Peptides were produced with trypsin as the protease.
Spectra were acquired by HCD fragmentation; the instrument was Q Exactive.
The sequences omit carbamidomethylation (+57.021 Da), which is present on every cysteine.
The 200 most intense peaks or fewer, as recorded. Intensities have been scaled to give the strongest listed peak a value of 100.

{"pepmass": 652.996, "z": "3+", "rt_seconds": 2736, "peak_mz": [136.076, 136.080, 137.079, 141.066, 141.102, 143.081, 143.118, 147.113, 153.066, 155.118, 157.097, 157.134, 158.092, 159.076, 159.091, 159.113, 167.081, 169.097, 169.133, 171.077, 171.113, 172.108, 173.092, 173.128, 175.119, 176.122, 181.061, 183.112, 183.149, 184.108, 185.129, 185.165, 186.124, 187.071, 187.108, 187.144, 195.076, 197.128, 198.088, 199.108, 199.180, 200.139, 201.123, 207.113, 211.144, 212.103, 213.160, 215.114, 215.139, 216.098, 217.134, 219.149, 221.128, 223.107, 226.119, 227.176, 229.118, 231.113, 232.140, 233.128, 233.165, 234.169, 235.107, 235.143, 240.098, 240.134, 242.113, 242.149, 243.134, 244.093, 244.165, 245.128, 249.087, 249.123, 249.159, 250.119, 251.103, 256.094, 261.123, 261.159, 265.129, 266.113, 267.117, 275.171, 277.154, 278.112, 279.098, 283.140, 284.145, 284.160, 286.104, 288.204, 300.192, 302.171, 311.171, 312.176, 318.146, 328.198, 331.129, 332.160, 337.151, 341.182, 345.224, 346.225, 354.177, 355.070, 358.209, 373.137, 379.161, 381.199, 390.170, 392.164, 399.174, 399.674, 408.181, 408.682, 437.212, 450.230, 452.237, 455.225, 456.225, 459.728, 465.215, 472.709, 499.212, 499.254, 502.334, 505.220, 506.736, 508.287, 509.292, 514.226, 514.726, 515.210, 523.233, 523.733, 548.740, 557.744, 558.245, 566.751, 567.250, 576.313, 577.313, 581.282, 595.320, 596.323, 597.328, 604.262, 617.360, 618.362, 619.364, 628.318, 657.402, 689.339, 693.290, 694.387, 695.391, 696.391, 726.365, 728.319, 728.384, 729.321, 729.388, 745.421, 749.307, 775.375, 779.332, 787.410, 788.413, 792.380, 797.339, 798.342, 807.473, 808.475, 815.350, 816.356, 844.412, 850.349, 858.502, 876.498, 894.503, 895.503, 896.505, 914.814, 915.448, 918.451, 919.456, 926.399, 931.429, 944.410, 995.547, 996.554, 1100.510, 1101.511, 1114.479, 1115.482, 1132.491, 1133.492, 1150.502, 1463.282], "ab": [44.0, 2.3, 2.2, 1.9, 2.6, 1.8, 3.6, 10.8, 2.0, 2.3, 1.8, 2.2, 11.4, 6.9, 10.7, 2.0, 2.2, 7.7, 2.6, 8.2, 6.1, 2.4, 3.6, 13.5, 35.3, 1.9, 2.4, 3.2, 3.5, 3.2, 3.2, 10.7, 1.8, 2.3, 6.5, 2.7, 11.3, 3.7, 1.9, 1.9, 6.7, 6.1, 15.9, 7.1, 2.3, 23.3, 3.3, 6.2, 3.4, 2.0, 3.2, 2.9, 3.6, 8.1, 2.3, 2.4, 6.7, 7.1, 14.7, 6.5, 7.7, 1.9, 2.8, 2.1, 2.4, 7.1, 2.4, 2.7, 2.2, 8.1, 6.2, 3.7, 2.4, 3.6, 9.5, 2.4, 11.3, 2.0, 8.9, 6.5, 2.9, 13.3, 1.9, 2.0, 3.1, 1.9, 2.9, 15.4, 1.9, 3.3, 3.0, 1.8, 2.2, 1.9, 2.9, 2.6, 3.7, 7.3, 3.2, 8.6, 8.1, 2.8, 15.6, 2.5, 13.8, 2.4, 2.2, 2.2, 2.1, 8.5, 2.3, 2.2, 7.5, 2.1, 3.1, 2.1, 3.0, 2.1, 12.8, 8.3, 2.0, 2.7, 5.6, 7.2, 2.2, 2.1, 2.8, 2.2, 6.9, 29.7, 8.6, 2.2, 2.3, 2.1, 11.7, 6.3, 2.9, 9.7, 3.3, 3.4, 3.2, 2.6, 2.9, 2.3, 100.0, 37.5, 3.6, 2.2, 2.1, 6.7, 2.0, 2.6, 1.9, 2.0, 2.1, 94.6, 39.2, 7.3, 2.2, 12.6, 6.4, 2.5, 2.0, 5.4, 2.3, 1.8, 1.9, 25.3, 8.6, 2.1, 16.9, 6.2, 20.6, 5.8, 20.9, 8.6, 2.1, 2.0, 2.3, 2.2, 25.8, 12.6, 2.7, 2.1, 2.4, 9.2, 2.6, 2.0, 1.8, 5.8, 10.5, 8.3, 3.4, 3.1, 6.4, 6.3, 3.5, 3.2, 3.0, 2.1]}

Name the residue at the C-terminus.
R = arginine.

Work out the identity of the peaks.
175.119: y(1); 232.140: y(2); 345.224: y(3); 508.287: y(4); 595.320: y(5); 694.387: y(6); 807.473: y(7); 894.503: y(8); 995.547: y(9); 212.103: b(2); 283.140: b(3); 354.177: b(4); 455.225: b(5); 728.319: b(8); 815.350: b(9); 1150.502: b(12); 158.092: y(1)-NH3; 215.114: y(2)-NH3; 328.198: y(3)-NH3; 577.313: y(5)-H2O; 876.498: y(8)-H2O; 195.076: b(2)-NH3; 265.129: b(3)-H2O; 266.113: b(3)-NH3; 337.151: b(4)-NH3; 437.212: b(5)-H2O; 797.339: b(9)-H2O; 944.410: b(10)-H2O; 1132.491: b(12)-H2O; 184.108: a(2); 141.066: TG-H2O internal; 141.102: PA-CO internal; 143.081: AA internal; 143.118: LG-CO internal; 159.076: TG internal; 159.113: VS-CO internal; 169.097: PA internal; 171.113: LG internal; 173.092: AT internal; 173.128: SL-CO internal; 183.112: SL-H2O internal; 185.165: LV-CO internal; 187.108: VS internal; 201.123: SL internal; 207.113: SF-CO internal; 213.160: LV internal; 221.128: FT-CO internal; 223.107: SY-CO internal; 231.113: FT-H2O internal; 235.107: SF internal; 240.134: PAA internal; 249.123: FT internal; 249.159: YL-CO internal; 251.103: SY internal; 277.154: YL internal; 284.160: TSL-H2O internal; 300.192: SLV internal; 302.171: TSL internal; 341.182: PAAT internal; 499.254: PAATGT internal; 136.076: imm Y; 137.079: imm Y 13C; 176.122: y(1) 13C; 267.117: b(3)-NH3 13C; 284.145: b(3) 13C; 346.225: y(3) 13C; 456.225: b(5) 13C; 509.292: y(4) 13C; 596.323: y(5) 13C; 597.328: y(5) 13C2; 695.391: y(6) 13C; 696.391: y(6) 13C2; 729.321: b(8) 13C; 798.342: b(9)-H2O 13C; 808.475: y(7) 13C; 816.356: b(9) 13C; 895.503: y(8) 13C; 896.505: y(8) 13C2; 996.554: y(9) 13C; 1133.492: b(12)-H2O 13C

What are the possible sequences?
NPAATGTDSFTSLVSYLGR, 0.99

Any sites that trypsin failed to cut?
No.

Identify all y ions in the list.
y1, y2, y3, y4, y5, y6, y7, y8 and y9.

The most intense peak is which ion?
What appears at m/z 595.320 is y(5), namely the last 5 residues (SYLGR), charge 1+.

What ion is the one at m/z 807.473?
Ion y(7) is the peak at m/z 807.473: the last 7 residues (LVSYLGR), charge 1+.